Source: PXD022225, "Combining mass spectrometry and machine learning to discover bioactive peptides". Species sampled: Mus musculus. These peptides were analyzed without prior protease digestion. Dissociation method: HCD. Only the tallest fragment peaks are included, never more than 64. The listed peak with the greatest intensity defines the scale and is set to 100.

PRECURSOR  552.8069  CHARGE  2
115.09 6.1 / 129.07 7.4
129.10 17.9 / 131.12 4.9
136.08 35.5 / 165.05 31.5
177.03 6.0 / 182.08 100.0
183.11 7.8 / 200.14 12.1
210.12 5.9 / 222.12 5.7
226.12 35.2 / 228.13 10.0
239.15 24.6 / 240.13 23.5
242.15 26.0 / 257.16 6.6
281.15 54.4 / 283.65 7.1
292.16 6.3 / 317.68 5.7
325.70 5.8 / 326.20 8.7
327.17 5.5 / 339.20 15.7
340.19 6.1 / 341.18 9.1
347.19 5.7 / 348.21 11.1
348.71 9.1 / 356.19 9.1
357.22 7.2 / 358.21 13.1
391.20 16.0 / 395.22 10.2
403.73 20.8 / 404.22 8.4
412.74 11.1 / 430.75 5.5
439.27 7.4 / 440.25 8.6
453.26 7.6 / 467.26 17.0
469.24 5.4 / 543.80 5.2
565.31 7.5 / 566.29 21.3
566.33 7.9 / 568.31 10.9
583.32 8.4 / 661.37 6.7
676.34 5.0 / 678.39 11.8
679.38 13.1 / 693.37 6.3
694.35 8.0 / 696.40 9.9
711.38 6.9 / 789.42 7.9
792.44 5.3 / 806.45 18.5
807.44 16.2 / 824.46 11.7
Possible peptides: {"QKTPQIQVY": "99%"}
PTMs: none
Theoretical neutral mass: 1103.5975 Da
Order not fixed by the main ion series: Q1-K2
Identified fragments:
mz,ion
136.08,Y immonium
182.08,y1
226.12,internal PQ
228.13,b4 2+
239.15,b2-H2O
240.13,b2-NH3
242.15,internal QI
257.16,b2
281.15,y2
283.65,b5-NH3 2+
292.16,b5 2+
327.17,internal TPQ
339.20,internal PQI
341.18,b3-NH3
348.71,b6 2+
358.21,b3
391.20,y3-H2O
403.73,b7-H2O 2+
404.22,b7-NH3 2+
412.74,b7 2+
440.25,internal TPQI
453.26,b8-H2O 2+
467.26,internal PQIQ
543.80,p-H2O 2+
565.31,b5-H2O
566.29,b5-NH3
566.33,internal PQIQV
583.32,b5
678.39,b6-H2O
679.38,b6-NH3
696.40,b6
806.45,b7-H2O
807.44,b7-NH3
824.46,b7